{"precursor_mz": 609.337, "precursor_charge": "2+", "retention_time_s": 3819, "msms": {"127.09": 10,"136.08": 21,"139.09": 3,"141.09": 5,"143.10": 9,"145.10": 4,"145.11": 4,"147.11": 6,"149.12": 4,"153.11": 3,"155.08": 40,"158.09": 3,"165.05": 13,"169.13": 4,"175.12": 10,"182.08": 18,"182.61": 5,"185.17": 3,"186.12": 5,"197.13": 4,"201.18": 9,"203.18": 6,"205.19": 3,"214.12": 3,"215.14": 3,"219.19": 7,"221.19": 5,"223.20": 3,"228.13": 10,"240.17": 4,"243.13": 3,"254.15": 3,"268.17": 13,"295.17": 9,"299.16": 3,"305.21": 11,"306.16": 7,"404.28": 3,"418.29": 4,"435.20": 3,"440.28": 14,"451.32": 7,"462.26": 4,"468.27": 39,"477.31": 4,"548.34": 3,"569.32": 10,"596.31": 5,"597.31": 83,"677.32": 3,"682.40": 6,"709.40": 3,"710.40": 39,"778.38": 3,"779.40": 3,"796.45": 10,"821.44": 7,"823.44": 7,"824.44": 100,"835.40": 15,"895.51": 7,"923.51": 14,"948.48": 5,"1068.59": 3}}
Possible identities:
1) (+304.21)-YEINVLY, probability 98%
Theoretical neutral mass: 1216.6646 Da
Intensity explained: 58%
Bonds covered: 6 of 6
From protein: Troponin T, slow skeletal muscle (TNNT1, Q75ZZ6)
Protein positions: 233-239
Observed mass: 1216.659 Da
Specificity: one end was not made by the enzyme
Stretches of unproven order: none
Marked peaks: imm Y at 136.08, y(1) at 182.08, internal NV-CO at 186.12, internal NV at 214.12, internal EI-CO at 215.14, internal IN at 228.13, internal EI at 243.13, y(2) at 295.17, a(1) at 440.28, b(1) at 468.27, a(2) at 569.32, b(2) at 597.31, a(3) at 682.40, b(3) at 710.40, a(4) at 796.45, b(4) at 824.44, a(5) at 895.51, b(5) at 923.51

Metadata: Sample species: Sus scrofa domesticus. Experimental condition: run type: fraction series; strain: Duroc x Landrace x Large White crossbred; material: longissimus dorsi skeletal muscle; multiplexed diets: control (1.31% lysine), lysine deficiency (0.83% lysine), lysine rescue, pooled reference; fraction: 14. Proteolytic enzyme: trypsin. Note that the data were acquired on Orbitrap Fusion with HCD fragmentation.